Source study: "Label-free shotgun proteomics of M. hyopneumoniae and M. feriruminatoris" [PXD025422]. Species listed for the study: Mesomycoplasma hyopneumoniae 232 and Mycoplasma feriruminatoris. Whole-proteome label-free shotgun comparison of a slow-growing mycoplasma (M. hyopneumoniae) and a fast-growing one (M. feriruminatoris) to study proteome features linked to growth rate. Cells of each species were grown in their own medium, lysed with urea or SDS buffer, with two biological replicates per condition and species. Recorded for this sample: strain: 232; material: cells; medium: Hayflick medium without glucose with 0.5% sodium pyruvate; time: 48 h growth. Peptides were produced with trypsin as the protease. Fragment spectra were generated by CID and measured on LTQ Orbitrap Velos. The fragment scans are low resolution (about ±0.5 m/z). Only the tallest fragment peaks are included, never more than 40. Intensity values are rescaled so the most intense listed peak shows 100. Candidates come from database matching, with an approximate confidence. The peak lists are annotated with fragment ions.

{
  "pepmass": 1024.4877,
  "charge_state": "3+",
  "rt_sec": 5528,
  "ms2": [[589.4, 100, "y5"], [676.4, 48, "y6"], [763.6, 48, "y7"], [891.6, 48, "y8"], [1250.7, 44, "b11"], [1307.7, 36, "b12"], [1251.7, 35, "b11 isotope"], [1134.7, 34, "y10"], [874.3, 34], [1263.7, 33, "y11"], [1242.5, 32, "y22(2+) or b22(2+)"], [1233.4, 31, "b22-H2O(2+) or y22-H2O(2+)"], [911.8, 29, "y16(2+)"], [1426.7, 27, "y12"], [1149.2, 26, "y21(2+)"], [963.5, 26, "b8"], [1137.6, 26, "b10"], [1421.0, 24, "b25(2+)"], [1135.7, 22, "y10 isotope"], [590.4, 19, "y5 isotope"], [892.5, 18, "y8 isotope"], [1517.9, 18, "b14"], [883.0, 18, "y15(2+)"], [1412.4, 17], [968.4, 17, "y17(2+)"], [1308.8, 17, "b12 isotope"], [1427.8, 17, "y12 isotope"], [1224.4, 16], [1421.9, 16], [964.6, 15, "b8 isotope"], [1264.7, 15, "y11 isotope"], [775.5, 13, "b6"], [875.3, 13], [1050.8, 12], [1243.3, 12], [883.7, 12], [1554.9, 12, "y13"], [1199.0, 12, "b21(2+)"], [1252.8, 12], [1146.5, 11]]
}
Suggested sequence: KMVTEWGMSSLGPIQYEQDQSSPFLGR
Confidence in the match: high, 99%
Elemental formula: C135H207N35O43S2
Monoisotopic mass: 3070.4528 Da
Protein: ATP-dependent zinc metalloprotease FtsH (ftsH, Q601M7)
Precursor neutral mass: 3070.441 Da
Order not shown by the fragments: K1-W6, G7-M8, P13-I14, Q18-D19, P23-L25, G26-R27